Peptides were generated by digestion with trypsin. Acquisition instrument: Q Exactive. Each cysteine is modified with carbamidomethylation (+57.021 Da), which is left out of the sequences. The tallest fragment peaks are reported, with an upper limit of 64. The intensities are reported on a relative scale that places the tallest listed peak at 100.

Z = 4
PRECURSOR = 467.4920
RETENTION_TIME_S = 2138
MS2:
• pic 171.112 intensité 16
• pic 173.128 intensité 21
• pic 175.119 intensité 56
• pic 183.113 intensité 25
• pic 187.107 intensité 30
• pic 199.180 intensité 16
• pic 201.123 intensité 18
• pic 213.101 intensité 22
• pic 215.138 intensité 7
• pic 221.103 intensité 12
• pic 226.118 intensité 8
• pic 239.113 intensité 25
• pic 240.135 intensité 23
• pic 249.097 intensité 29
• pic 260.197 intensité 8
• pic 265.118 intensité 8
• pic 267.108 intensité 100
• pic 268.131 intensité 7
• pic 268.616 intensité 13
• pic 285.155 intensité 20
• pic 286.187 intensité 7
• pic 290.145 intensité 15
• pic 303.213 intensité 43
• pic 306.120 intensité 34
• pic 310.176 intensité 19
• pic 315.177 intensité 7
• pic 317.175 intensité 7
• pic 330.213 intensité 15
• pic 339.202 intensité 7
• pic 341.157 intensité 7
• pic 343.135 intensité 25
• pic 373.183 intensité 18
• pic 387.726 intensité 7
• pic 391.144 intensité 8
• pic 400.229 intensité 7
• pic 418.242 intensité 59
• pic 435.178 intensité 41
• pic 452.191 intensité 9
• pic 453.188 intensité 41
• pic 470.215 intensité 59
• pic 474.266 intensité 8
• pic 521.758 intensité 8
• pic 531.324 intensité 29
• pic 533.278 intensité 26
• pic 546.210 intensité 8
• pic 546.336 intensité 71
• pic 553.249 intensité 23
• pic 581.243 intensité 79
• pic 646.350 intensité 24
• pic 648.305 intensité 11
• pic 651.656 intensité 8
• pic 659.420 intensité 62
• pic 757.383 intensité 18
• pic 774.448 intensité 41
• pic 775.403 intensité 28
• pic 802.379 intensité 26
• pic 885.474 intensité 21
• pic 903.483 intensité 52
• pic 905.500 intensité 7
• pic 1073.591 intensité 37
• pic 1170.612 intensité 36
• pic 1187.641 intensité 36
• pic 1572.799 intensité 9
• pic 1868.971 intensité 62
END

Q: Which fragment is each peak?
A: 171.112 = int GL | 239.113 = a_2 | 249.097 = b_2-H2O | 267.108 = b_2 | 285.155 = int NGL | 286.187 = y_2-NH3 | 303.213 = y_2 | 330.213 = y_5++ | 387.726 = y_6++ | 400.229 = y_3-H2O | 418.242 = y_3 | 435.178 = b_3-H2O | 453.188 = b_3 | 546.336 = y_4 | 553.249 = a_4 | 581.243 = b_4 | 659.420 = y_5 | 774.448 = y_6 | 885.474 = y_7-H2O | 903.483 = y_7 | 1073.591 = y_9 | 1170.612 = y_10-NH3 | 1187.641 = y_10

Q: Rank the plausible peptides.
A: HEWQVNGLEDIKDRK
Posterior probability: 99%

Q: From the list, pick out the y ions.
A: y2, y3, y4, y5, y6, y7, y9 and y10.

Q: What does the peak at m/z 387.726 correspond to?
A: The ion y_6++ gives the peak at m/z 387.726; it corresponds to the last 6 residues (DIKDRK), charge 2+.